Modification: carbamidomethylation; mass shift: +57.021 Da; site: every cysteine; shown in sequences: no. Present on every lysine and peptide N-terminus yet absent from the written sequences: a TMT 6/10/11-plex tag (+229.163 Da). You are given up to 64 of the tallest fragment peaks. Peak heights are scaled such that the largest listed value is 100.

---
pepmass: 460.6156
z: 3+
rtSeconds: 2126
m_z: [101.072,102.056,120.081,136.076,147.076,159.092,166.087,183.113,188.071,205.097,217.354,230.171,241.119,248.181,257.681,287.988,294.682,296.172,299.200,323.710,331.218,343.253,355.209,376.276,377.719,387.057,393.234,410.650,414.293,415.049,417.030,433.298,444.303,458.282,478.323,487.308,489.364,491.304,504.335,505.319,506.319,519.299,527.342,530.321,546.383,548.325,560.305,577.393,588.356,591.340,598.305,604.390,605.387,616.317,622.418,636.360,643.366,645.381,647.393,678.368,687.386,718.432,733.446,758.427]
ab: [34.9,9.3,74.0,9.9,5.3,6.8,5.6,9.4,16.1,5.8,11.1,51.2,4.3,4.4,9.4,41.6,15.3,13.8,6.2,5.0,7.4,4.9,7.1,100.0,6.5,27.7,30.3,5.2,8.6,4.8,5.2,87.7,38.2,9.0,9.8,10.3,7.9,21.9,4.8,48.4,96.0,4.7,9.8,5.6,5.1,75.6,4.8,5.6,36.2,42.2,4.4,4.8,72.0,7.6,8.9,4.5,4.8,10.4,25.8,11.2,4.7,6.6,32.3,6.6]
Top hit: YIVQVDGK - 99%
Formula: C58[13C]8H108N12[15N]2O17; Matched intensity: 50%; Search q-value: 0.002; Neutral mass: 1378.825 Da; Residues the ladder does not order: none
Ions assigned:
101.072  imm Q
136.076  imm Y
230.171  cleaved tag
376.276  y1
393.234  b1
433.298  y2
478.323  a2
506.319  b2
548.325  y3
577.393  a3
605.387  b3
647.393  y4
733.446  b4
758.427  y5-NH3

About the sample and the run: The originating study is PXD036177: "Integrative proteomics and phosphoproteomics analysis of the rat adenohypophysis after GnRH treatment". Taxonomy: Rattus norvegicus. Experimental condition: material: adenohypophysis; multiplexed conditions: negative control and GnRH (gonadorelin) treated. The protein sample was treated with trypsin for digestion. Tandem mass spectra were obtained on Q Exactive HF by means of HCD fragmentation.